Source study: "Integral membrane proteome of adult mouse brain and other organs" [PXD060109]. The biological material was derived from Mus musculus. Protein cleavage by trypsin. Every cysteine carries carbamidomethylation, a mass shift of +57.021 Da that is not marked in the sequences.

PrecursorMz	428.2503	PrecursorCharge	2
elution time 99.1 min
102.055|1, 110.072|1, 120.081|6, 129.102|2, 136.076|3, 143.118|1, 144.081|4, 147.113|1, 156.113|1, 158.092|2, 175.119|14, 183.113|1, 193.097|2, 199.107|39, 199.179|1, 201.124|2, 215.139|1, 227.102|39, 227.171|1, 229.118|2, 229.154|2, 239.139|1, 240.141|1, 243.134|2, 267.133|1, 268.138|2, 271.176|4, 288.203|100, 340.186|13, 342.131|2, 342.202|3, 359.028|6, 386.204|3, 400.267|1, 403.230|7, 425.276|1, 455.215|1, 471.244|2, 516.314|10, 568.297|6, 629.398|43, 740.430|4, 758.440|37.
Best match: PELIDIR (confident)
Modifications: none | Chemical formula: C38H66N10O12 | Theoretical neutral mass: 854.4862 Da | Explained intensity: 88% | Backbone bonds with an ion: 6 of 6 | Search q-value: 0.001 | Precursor neutral mass: 854.486 Da | Peptide ends: one end was not made by the enzyme
Fragment annotation: 288.203 (y2), 629.398 (y5), 199.107 (a2), 227.102 (b2), 758.440 (y6), 175.119 (y1), 340.186 (b3), 516.314 (y4), 403.230 (y3), 568.297 (b5), 740.430 (y6-H2O), 271.176 (y2-NH3), 386.204 (y3-NH3), 342.202 (internal-LID), 158.092 (y1-NH3), 229.118 (internal-ID), 243.134 (internal-EL), 471.244 (internal-ELID), 201.124 (internal-ID-CO), 102.055 (imm(E)), 215.139 (internal-EL-CO)